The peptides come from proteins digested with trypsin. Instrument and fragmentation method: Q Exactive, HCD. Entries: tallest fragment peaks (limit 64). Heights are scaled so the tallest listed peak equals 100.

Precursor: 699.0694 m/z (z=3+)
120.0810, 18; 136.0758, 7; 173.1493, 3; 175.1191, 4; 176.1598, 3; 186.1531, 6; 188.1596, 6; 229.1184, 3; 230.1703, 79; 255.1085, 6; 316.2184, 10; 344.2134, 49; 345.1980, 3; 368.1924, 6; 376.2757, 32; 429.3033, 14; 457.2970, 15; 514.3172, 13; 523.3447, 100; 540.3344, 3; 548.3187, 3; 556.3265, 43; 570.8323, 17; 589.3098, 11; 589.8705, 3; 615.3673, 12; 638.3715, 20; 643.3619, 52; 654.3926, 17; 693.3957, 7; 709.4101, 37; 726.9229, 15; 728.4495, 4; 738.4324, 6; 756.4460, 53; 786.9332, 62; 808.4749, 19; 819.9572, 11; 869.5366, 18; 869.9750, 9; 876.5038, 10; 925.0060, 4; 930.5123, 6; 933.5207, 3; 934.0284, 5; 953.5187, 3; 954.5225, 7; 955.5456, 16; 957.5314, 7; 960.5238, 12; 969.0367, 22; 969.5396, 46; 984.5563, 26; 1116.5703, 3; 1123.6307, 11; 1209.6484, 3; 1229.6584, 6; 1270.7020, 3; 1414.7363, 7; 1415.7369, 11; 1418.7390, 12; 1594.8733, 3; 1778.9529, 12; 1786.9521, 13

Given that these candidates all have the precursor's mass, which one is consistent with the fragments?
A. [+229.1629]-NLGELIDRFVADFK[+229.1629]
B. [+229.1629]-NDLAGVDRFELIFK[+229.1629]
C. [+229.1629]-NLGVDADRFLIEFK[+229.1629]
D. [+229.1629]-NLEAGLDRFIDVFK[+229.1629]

The peptide is [+229.1629]-NLGELIDRFVADFK[+229.1629] (A). Matched b and y ions by option: 19 for A, 7 for B, 8 for C and 7 for D.

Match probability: 0.99
Matched peaks: 376.2757 -> y1, 523.3447 -> y2, 638.3715 -> y3, 709.4101 -> y4, 808.4749 -> y5, 955.5456 -> y6, 556.3265 -> y7^2, 726.9229 -> y10^2, 819.9572 -> y12^2, 876.5038 -> y13^2, 344.2134 -> b1, 457.2970 -> b2, 514.3172 -> b3, 643.3619 -> b4, 756.4460 -> b5, 869.5366 -> b6, 984.5563 -> b7, 570.8323 -> b8^2, 786.9332 -> b12^2, 1209.6484 -> y8-NH3, 738.4324 -> b5-H2O, 1123.6307 -> b8-NH3, 1270.7020 -> b9-NH3, 316.2184 -> a1, 429.3033 -> a2, 615.3673 -> a4, 728.4495 -> a5, 693.3957 -> parent-NH3^3, 229.1184 -> int ID, 120.0810 -> immonium F, 230.1703 -> cleaved tag